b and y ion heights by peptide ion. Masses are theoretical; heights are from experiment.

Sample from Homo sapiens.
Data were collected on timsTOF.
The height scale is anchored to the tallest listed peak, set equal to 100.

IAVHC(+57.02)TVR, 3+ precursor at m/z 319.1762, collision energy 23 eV
[
274.187 40 <y2>
336.666 78 <y5++>
341.671 53 <b6++>
375.235 80 <y3>
386.200 40 <y6++>
391.205 45 <b7++>
421.719 31 <y7++>
535.266 100 <y4>
672.325 80 <y5>
771.393 33 <y6>
]

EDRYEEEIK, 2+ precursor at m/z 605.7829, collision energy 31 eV
[
260.197 77 <y2>
401.178 60 <b3>
518.282 100 <y4>
564.241 48 <b4>
647.325 52 <y5>
693.284 64 <b5>
810.388 24 <y6>
822.326 88 <b6>
951.369 86 <b7>
966.489 50 <y7>
1064.453 38 <b8>
]

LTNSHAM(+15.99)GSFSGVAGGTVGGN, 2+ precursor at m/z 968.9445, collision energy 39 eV
[
504.241 100 <y6>
561.263 44 <y7>
632.300 71 <y8>
771.345 64 <b7>
875.422 56 <y11>
915.399 46 <b9>
1062.467 77 <b10>
1149.499 83 <b11>
1305.589 30 <b13>
1376.626 38 <b14>
1433.648 63 <b15>
1490.669 78 <b16>
1690.785 57 <b18>
]

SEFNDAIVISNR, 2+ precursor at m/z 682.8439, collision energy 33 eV
[
376.194 52 <y3>
489.278 38 <y4>
588.346 38 <y5>
593.220 60 <b5>
664.257 100 <b6>
701.430 65 <y6>
772.468 33 <y7>
777.341 44 <b7>
876.410 47 <b8>
887.495 41 <y8>
989.494 38 <b9>
1001.537 56 <y9>
1148.606 36 <y10>
]

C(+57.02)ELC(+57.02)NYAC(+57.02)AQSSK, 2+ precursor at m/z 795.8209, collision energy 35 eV
[
290.081 67 <b2>
321.177 55 <y3>
403.165 73 <b3>
449.235 61 <y4>
520.273 77 <y5>
680.303 65 <y6>
751.340 65 <y7>
840.302 20 <b6>
911.339 52 <b7>
914.404 45 <y8>
1028.447 7 <y9>
1188.477 100 <y10>
1270.465 34 <b10>
1301.561 53 <y11>
1430.604 29 <y12>
]

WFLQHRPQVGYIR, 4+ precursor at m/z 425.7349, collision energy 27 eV
[
451.266 100 <y3>
494.788 91 <y8++>
508.288 59 <y4>
563.317 72 <y9++>
627.347 88 <y10++>
683.889 66 <y11++>
832.468 53 <y7>
]